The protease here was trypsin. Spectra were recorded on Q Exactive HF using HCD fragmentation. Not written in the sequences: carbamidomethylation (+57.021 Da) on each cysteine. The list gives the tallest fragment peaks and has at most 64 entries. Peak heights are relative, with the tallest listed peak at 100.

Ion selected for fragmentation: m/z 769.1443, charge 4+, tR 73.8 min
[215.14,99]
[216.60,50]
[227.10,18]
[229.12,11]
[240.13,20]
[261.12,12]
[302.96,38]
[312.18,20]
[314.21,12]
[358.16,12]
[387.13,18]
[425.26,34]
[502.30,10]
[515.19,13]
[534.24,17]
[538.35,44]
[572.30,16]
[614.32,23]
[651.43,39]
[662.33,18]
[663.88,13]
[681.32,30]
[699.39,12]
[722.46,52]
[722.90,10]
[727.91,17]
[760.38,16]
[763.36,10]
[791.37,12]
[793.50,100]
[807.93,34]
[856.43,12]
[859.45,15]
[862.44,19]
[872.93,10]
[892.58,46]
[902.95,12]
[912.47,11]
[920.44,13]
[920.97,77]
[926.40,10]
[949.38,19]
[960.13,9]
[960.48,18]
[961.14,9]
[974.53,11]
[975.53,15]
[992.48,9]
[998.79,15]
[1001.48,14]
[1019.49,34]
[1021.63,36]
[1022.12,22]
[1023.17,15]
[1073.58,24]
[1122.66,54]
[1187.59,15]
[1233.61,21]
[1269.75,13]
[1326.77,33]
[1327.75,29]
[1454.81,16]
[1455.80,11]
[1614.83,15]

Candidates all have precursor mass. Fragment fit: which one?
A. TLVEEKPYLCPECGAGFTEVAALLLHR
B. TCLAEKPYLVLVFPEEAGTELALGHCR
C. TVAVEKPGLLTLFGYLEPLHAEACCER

TLVEEKPYLCPECGAGFTEVAALLLHR, option A.

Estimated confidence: confident, 99%
Ion assignments: y7 = 793.50 | b2 = 215.14 | y17++ = 920.97 | y10 = 1122.66 | y6 = 722.46 | y8 = 892.58 | y4 = 538.35 | y5 = 651.43 | y9 = 1021.63 | y15++ = 807.93 | y3 = 425.26 | y12 = 1326.77 | b9 = 1073.58 | y17+++ = 614.32 | b10 = 1233.61 | y2 = 312.18 | int PE = 227.10 | int CPE = 387.13 | y14++ = 727.91 | int PYLC = 534.24 | b5 = 572.30 | y14 = 1454.81 | y15 = 1614.83 | y21++ = 1187.59 | y12++ = 663.88 | int PECGA = 515.19 | y11 = 1269.75 | b3 = 314.21 | y13++ = 699.39 | int VEE = 358.16 | int PY = 261.12 | int VE = 229.12 | y17-NH3++ = 912.47 | y9-H2O++ = 502.30 | y18-NH3++ = 992.48